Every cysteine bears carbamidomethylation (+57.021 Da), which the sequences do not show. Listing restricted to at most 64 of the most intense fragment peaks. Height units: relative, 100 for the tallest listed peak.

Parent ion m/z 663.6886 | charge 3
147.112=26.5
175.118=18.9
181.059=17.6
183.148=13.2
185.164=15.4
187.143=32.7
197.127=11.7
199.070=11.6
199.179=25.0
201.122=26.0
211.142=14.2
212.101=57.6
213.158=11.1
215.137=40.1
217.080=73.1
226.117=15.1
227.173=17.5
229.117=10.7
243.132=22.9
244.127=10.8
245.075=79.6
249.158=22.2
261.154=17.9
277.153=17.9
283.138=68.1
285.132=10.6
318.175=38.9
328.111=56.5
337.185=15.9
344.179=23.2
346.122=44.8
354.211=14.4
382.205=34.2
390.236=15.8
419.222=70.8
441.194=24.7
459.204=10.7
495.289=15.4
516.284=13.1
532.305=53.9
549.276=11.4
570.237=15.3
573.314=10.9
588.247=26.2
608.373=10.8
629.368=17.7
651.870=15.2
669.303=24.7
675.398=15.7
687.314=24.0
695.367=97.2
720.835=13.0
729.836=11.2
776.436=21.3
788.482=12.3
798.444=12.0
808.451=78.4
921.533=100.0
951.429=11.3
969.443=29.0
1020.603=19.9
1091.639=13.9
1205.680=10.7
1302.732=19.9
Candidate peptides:
* DETLEVPNAVLLYLTGNK - 99%
Formula: C89H145N21O30
Calculated mass: 1988.0466 Da
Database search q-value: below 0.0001
Measured neutral mass: 1988.044 Da
Fragment matches: {"y8": 921.533, "y6": 695.367, "b2": 245.075, "y7": 808.451, "a2": 217.080, "y4": 419.222, "internal PNA": 283.138, "internal PN": 212.101, "b3-H2O": 328.111, "y5": 532.305, "b3": 346.122, "internal TL": 215.137, "y3": 318.175, "internal VPNA": 382.205, "internal TL-CO": 187.143, "b9": 969.443, "y1": 147.112, "b5": 588.247, "internal EV-CO": 201.122, "internal LL-CO": 199.179, "b6-H2O": 669.303, "b4-H2O": 441.194, "b6": 687.314, "internal ETL": 344.179, "internal LE": 243.132, "internal LY-CO": 249.158, "y9": 1020.603, "y12": 1302.732, "y2": 261.154, "internal LY": 277.153, "internal LL": 227.173, "internal LLY": 390.236, "internal PNAVL": 495.289, "internal VL-CO": 185.164, "b5-H2O": 570.237, "y12^2+": 651.870, "y10": 1091.639, "internal VP": 197.127, "b9-H2O": 951.429, "internal VL": 213.158, "y2-NH3": 244.127, "internal PNAVLL": 608.373, "b4": 459.204, "internal EV": 229.117, "y11": 1205.680}

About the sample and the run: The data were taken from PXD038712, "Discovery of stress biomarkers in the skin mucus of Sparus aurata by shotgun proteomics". Source organism: Sparus aurata. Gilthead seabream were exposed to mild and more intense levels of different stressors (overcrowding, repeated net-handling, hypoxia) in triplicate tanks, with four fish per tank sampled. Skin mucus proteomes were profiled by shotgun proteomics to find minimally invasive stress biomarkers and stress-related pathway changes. The peptides result from digestion with trypsin. Instrument | Q Exactive.